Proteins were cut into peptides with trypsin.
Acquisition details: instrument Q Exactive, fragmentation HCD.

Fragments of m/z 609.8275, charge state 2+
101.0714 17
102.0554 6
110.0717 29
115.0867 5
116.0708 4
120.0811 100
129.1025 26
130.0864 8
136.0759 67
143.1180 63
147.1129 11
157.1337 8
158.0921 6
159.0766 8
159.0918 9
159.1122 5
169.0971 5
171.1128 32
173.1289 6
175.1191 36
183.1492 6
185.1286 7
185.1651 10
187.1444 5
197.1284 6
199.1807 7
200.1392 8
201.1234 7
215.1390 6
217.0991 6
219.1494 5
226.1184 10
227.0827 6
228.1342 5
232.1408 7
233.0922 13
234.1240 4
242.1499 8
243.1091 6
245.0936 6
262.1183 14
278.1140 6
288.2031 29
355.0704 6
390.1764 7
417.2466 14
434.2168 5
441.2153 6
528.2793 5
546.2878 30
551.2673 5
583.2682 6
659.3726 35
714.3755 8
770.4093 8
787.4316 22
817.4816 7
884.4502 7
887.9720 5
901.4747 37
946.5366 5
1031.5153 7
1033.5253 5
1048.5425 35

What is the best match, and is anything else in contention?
{"AVFNQLEEIR": "very high, 99%"}

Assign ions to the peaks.
101.0714 [Imm-Q]; 102.0554 [Imm-E]; 120.0811 [Imm-F]; 143.1180 [a2]; 158.0921 [y1-NH3]; 171.1128 [b2]; 175.1191 [y1]; 234.1240 [internal-FN-CO]; 242.1499 [internal-QL]; 243.1091 [internal-NQ]; 262.1183 [internal-FN]; 288.2031 [y2]; 390.1764 [internal-FNQ]; 417.2466 [y3]; 528.2793 [y4-H2O]; 546.2878 [y4]; 659.3726 [y5]; 770.4093 [y6-NH3]; 787.4316 [y6]; 884.4502 [y7-NH3]; 901.4747 [y7]; 1031.5153 [y8-NH3]; 1048.5425 [y8]